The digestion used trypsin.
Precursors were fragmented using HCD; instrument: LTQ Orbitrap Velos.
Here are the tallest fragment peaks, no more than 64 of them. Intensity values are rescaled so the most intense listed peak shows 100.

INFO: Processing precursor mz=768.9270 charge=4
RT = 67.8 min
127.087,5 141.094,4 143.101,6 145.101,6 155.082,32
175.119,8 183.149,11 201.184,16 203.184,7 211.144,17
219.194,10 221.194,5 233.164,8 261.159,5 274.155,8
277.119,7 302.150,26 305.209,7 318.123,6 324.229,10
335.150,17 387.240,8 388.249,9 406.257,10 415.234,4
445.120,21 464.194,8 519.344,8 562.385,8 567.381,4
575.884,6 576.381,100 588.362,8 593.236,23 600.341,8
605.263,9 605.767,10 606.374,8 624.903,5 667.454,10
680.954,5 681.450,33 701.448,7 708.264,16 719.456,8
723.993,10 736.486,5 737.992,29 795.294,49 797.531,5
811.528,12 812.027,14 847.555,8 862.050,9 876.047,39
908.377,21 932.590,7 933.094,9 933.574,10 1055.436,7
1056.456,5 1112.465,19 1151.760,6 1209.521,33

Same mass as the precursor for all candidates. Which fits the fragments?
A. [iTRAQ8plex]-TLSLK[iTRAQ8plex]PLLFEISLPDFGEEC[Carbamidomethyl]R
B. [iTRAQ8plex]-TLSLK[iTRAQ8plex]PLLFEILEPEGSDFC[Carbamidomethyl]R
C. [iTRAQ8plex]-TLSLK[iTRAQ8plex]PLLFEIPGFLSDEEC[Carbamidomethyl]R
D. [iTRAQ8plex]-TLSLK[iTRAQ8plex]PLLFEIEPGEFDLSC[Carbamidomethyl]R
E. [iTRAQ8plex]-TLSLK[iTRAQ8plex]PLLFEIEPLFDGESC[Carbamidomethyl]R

Result: C, [iTRAQ8plex]-TLSLK[iTRAQ8plex]PLLFEIPGFLSDEEC[Carbamidomethyl]R.

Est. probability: 0.99
Fragment ions:
mz,ion
127.087,int PG-CO
155.082,int PG
175.119,y(1)+
183.149,int PL-CO
211.144,int PL
233.164,int LF-CO
261.159,int LF
277.119,int FE
302.150,int PGF
305.209,intact tag
318.123,y(2)-NH3+
324.229,int PLL
335.150,y(2)+
406.257,b(1)+
415.234,int IPGF
464.194,y(3)+
519.344,b(2)+
567.381,b(5)-H2O++
576.381,b(5)++
588.362,b(3)-H2O+
593.236,y(4)+
600.341,int PLLFE
605.263,y(10)++
605.767,y(10)++ 13C
606.374,b(3)+
624.903,b(6)++
681.450,b(7)++
701.448,b(4)-H2O+
708.264,y(5)+
719.456,b(4)+
737.992,b(8)++
795.294,y(6)+
811.528,b(9)++
812.027,b(9)++ 13C
876.047,b(10)++
908.377,y(7)+
932.590,b(11)++
933.094,b(11)++ 13C
1055.436,y(8)+
1056.456,y(8)+ 13C
1112.465,y(9)+
1151.760,b(5)+
1209.521,y(10)+